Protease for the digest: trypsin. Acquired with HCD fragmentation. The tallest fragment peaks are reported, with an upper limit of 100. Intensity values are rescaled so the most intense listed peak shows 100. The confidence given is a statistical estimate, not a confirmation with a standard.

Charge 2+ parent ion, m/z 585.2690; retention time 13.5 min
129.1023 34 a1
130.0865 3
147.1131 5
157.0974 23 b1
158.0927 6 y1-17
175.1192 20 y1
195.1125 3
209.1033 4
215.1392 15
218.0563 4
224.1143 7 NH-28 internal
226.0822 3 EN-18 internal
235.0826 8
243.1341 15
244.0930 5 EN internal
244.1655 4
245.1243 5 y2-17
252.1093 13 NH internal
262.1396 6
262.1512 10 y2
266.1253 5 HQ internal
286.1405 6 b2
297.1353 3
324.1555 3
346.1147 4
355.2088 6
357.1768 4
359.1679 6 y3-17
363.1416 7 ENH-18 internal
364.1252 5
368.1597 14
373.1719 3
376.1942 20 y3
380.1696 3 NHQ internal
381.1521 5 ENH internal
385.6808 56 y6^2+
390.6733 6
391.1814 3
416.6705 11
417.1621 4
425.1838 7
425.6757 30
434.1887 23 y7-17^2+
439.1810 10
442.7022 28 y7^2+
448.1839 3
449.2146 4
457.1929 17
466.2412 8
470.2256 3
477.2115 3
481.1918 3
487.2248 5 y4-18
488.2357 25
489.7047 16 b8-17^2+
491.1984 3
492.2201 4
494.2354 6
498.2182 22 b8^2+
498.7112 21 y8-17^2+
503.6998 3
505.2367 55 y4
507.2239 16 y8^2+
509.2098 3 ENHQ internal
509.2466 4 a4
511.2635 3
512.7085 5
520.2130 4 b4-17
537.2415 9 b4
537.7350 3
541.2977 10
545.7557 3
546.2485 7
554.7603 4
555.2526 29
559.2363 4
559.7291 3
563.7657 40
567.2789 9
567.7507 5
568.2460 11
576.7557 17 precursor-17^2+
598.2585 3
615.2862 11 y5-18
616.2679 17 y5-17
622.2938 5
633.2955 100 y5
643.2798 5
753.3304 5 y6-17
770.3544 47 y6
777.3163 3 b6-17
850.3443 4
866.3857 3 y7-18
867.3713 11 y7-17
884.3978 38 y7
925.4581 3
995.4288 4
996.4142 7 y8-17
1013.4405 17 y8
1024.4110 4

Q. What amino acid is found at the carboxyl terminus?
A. Arginine (R)

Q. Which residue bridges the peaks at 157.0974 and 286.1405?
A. The gap amounts to 129.0431; the matching residue is glutamate (E) at residue mass 129.0426.

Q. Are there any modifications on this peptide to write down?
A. Yes, the peptide carries carbamylation on the N-terminus.

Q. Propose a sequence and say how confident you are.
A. (+43.01)-LENHQENSR
P(correct): 99%

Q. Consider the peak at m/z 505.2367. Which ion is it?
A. The signal at m/z 505.2367 corresponds to y4, namely the last 4 residues (ENSR), charge 1+.